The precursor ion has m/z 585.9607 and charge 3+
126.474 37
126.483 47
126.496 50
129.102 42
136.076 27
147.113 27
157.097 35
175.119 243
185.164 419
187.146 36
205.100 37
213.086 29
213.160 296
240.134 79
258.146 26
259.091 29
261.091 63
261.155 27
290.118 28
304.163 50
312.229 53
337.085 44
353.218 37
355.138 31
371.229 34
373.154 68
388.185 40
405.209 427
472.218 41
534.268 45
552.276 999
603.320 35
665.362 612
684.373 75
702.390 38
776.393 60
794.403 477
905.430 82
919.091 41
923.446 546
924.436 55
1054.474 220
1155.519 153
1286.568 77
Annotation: 552.28 is y4, 665.36 is y5, 923.45 is y7, 794.40 is y6, 405.21 is y3, 185.16 is a2, 213.16 is b2, 175.12 is y1, 1054.47 is y8, 1155.52 is y9, 905.43 is y7-H2O, 240.13 is internal VSA-H2O, 1286.57 is y10, 684.37 is b7-H2O, 261.09 is internal ME, 776.39 is y6-H2O, 312.23 is b3, 304.16 is y2, 534.27 is y4-H2O, 388.19 is y3-NH3, 702.39 is b7, 371.23 is internal LVSA, 259.09 is internal EE, 290.12 is internal SAM, 258.15 is internal VSA
Candidate: VLVSAMTMEEIFTER, 0.99
Mods: none; Molecular formula: C76H126N18O25S2; Backbone bonds with an ion: 12 of 14; From protein: Band 7 domain-containing protein (SMACR_07504, A0A8S8ZGI3); Location: 157-171

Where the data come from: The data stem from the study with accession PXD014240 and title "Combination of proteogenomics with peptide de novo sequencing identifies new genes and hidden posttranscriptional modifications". Material from Sordaria macrospora was analysed. Experimental condition: strain: R19027 (wild type); genotype: wild type; genome: PRJNA391581; material: mycelium; time: 7 days; medium: BMM liquid medium; method: trypsin digestion, pH 8. The peptides result from digestion with trypsin.